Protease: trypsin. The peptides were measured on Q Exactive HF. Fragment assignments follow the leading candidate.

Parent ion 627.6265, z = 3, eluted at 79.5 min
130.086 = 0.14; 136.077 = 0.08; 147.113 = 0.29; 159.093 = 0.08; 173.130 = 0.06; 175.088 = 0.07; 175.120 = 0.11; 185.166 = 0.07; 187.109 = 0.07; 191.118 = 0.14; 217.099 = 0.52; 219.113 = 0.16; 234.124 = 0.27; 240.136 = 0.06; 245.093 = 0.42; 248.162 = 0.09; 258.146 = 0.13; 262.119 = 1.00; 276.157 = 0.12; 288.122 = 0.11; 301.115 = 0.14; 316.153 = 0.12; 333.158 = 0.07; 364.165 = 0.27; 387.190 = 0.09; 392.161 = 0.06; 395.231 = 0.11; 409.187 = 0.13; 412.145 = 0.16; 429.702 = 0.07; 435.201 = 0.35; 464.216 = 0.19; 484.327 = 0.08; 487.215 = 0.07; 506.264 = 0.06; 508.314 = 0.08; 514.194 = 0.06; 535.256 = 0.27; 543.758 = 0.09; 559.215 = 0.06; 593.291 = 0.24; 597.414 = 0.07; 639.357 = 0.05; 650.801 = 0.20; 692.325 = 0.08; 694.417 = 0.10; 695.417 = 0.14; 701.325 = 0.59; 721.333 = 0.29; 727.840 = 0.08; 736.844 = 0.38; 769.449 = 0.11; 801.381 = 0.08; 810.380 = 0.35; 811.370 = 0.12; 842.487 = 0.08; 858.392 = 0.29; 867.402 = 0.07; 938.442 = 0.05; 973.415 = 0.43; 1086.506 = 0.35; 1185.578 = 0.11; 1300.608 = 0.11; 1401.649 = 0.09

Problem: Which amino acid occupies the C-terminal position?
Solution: That is lysine (K).

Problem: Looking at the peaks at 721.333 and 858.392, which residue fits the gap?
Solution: The gap is 137.059, which matches histidine (H), residue mass 137.059.

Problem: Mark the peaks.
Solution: 147.113 is y(1), 276.157 is y(2), 464.216 is y(4), 535.256 is y(5), 721.333 is y(6), 858.392 is y(7), 429.702 is y(7) 2+, 973.415 is y(8), 487.215 is y(8) 2+, 1086.506 is y(9), 543.758 is y(9) 2+, 1185.578 is y(10), 593.291 is y(10) 2+, 1300.608 is y(11), 650.801 is y(11) 2+, 1401.649 is y(12), 701.325 is y(12) 2+, 736.844 is y(13) 2+, 810.380 is y(14) 2+, 867.402 is y(15) 2+, 262.119 is b(2), 409.187 is b(3), 130.086 is y(1)-NH3, 258.146 is y(2)-H2O, 692.325 is y(12)-H2O 2+, 727.840 is y(13)-H2O 2+, 801.381 is y(14)-H2O 2+, 245.093 is b(2)-NH3, 392.161 is b(3)-NH3, 234.124 is a(2), 191.118 is int(FA-CO), 219.113 is int(FA), 288.122 is int(ATD), 316.153 is int(TDV), 333.158 is int(NFA), 387.190 is int(ATDV), 159.093 is imm W

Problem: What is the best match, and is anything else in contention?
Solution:
1) FNFATDVIDHWAGMEK (prob. 99%)

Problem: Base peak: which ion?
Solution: Peak m/z 262.119 -> b(2): the first 2 residues (FN), charge 1+.

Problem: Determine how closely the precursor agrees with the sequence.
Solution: That is an error of +0.7 ppm, since the calculated m/z is 627.6260.

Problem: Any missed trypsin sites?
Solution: None were missed.

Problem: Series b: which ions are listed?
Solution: b2 and b3.